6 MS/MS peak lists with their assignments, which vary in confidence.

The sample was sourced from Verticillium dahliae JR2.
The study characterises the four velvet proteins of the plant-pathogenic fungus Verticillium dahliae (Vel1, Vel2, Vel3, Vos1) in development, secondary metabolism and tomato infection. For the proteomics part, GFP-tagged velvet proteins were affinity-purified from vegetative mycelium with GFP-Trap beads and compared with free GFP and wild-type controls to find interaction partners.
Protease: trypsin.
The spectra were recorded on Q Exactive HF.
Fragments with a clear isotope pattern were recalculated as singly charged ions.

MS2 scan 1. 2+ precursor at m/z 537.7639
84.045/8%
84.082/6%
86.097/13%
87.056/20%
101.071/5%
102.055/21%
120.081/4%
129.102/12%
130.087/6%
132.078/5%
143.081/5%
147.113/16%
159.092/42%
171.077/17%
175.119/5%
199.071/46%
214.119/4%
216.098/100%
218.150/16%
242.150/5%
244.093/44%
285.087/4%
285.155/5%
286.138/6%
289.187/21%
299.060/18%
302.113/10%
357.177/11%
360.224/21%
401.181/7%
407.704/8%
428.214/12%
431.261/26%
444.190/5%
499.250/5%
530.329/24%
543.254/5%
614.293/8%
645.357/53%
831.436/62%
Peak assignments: {"147.113": "y1+", "218.150": "y2+", "289.187": "y3+", "360.224": "y4+", "431.261": "y5+", "530.329": "y6+", "645.357": "y7+", "831.436": "y8+", "244.093": "b2+", "129.102": "y1-H2O+", "130.087": "y1-NH3+", "407.704": "y8-NH3++", "87.056": "a1+", "216.098": "a2+", "143.081": "int AA", "214.119": "int AAA", "242.150": "int VAA", "285.155": "int AAAA", "286.138": "int DVA", "302.113": "int WD", "357.177": "int DVAA", "401.181": "int WDV", "84.045": "imm E-H2O", "84.082": "imm K-NH3", "102.055": "imm E", "159.092": "imm W"}
Assignment: (cam)-GEWDVAAAAK (55%); alternatively GE(cam)WDVAAAAK (15%)
Positional isomers that this scan does not fully resolve.

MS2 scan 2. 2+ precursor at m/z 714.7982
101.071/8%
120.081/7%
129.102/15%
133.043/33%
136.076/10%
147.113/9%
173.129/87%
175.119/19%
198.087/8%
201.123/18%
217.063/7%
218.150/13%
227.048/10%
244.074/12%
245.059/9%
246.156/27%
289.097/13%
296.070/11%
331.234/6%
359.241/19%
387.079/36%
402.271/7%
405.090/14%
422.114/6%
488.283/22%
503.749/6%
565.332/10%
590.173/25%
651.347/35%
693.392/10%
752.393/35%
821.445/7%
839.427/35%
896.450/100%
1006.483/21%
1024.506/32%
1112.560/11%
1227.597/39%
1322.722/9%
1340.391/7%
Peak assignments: {"175.119": "y1+", "246.156": "y2+", "359.241": "y3+", "488.283": "y4+", "651.347": "y5+", "752.393": "y6+", "839.427": "y7+", "896.450": "y8+", "1024.506": "y9+", "245.059": "b2+", "405.090": "b3+", "590.173": "b5+", "503.749": "y9-H2O++", "227.048": "b2-H2O+", "387.079": "b3-H2O+", "217.063": "a2+", "289.097": "int C(cam)Q", "101.071": "imm Q", "133.043": "imm C(cam)", "136.076": "imm Y"}
Assignment: C(pyrocam)TC(cam)QGSTYEIAR (75%)

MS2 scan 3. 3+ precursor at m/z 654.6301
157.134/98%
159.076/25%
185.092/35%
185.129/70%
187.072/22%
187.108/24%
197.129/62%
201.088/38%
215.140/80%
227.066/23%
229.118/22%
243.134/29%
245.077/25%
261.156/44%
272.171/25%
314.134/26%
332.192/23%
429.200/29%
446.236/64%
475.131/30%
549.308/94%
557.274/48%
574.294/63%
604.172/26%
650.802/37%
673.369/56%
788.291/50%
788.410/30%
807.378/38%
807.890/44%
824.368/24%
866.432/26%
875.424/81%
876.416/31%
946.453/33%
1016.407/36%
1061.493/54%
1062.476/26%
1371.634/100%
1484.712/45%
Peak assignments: {"261.156": "y2+", "332.192": "y3+", "446.236": "y4+", "574.294": "y5+", "673.369": "y6+", "875.424": "y8+", "946.453": "y9+", "1061.493": "y10+", "185.129": "b2+", "429.200": "b4+", "788.291": "b7+", "1016.407": "b9+", "557.274": "y5-NH3+", "157.134": "a2+", "159.076": "int AS", "187.072": "int DA", "215.140": "int LE-CO", "227.066": "int ED-H2O", "229.118": "int DI", "243.134": "int LE", "245.077": "int ED", "475.131": "int DEDD"}
Assignment: ALEDEDDIDASDVQNANK (90%)

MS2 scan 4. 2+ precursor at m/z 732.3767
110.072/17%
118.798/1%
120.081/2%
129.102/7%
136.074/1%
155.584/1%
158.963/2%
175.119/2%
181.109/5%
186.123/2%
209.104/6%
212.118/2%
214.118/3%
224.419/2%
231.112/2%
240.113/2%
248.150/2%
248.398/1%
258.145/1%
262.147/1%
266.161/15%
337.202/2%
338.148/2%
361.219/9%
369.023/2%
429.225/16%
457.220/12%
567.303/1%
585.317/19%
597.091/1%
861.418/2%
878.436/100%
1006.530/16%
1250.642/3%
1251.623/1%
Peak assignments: {"175.119": "y1+", "262.147": "y2+", "361.219": "y3+", "878.436": "y8+", "1006.530": "y9+", "457.220": "b4+", "585.317": "b5+", "861.418": "y8-NH3+", "231.112": "b2-H2O+", "567.303": "b5-H2O+", "429.225": "a4+", "181.109": "int AH-CO", "209.104": "int AH", "266.161": "int HK", "110.072": "imm H", "120.081": "imm F", "136.074": "imm Y"}
Assignment: FTAHKPAAYDVSR with an M+1 precursor (90%)

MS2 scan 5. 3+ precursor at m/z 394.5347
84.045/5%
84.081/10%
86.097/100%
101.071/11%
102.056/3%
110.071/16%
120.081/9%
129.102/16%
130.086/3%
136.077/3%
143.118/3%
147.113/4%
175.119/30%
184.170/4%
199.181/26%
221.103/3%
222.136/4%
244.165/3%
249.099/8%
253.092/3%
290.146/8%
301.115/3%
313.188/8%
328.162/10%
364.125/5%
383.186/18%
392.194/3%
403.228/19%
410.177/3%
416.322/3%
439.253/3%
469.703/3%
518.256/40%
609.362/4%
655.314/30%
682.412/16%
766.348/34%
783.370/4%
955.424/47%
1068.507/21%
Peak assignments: {"175.119": "y1+", "290.146": "y2+", "403.228": "y3+", "518.256": "y4+", "655.314": "y5+", "328.162": "y5++", "783.370": "y6+", "392.194": "y6++", "955.424": "y8+", "1068.507": "y9+", "766.348": "y6-NH3+", "383.186": "y6-H2O++", "469.703": "y8-NH3++", "199.181": "a2+", "253.092": "int HD", "301.115": "int GDQ", "84.045": "imm Q-NH3", "86.097": "imm L/I", "101.071": "imm Q", "110.071": "imm H"}
Assignment: ILGDQHDIDR (99%)

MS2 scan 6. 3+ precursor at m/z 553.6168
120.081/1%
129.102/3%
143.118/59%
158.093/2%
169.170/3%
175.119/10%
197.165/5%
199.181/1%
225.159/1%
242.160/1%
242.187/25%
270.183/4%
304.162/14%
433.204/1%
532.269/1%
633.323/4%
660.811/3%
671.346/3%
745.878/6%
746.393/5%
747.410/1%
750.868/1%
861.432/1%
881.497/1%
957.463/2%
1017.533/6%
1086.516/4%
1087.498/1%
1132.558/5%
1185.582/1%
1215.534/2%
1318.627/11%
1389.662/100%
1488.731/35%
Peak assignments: {"175.119": "y1+", "304.162": "y2+", "433.204": "y3+", "532.269": "y4+", "633.323": "y5+", "861.432": "y7+", "1017.533": "y8+", "1132.558": "y9+", "1318.627": "y11+", "1389.662": "y12+", "1488.731": "y13+", "270.183": "b2+", "158.093": "y1-NH3+", "143.118": "a1+", "242.187": "a2+"}
Assignment: (cam)-IVAGEDRDLTVEER (85%)